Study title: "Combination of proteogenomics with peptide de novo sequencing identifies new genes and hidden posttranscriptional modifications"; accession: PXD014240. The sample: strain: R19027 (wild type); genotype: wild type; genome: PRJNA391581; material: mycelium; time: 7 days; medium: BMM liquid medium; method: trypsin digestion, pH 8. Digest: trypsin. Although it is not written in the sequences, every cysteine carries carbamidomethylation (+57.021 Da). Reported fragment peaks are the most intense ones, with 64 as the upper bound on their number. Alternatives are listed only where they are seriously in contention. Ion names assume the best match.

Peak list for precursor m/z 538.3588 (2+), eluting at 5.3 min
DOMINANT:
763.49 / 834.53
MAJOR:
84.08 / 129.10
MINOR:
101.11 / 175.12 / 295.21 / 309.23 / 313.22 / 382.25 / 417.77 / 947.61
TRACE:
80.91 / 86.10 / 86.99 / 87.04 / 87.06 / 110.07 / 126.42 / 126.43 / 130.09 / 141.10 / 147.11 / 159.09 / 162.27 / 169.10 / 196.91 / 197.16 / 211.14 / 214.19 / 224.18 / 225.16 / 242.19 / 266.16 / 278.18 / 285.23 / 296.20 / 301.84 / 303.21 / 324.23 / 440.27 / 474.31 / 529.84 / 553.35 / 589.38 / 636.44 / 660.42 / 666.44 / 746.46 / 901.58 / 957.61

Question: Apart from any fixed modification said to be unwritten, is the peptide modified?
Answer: None to report.

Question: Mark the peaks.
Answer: 175.12 (y1 +R); 303.21 (y2 +K); 440.27 (y3 +H); 553.35 (y4 +L); 666.44 (y5 +L); 763.49 (y6 +P); 382.25 (y6++); 834.53 (y7 +A); 417.77 (y7++); 947.61 (y8 +L); 474.31 (y8++); 242.19 (b2 +KL); 313.22 (b3 +A); 636.44 (b6 +PLL); 901.58 (b8 +HK); 746.46 (y6-NH3); 224.18 (b2-H2O); 225.16 (b2-NH3); 295.21 (b3-H2O); 296.20 (b3-NH3); 101.11 (a1); 214.19 (a2); 285.23 (a3); 529.84 (p-NH3++); 141.10 (int(AP-CO)); 169.10 (int(AP)); 211.14 (int(PL)); 266.16 (int(HK)); 589.38 (int(PLLHK)); 84.08 (immonium K-NH3); 86.10 (immonium L/I); 110.07 (immonium H)

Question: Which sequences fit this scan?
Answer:
  KLAPLLHKR (0.99)

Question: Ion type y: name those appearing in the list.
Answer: y1, y2, y3, y4, y5, y6, y7 and y8.

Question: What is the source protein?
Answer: NIPSNAP domain-containing protein (SMACR_09107, A0A8S8ZKG7), residues 203 to 211.

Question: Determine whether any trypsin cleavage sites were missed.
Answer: Missed sites: 2, after K1 and K8.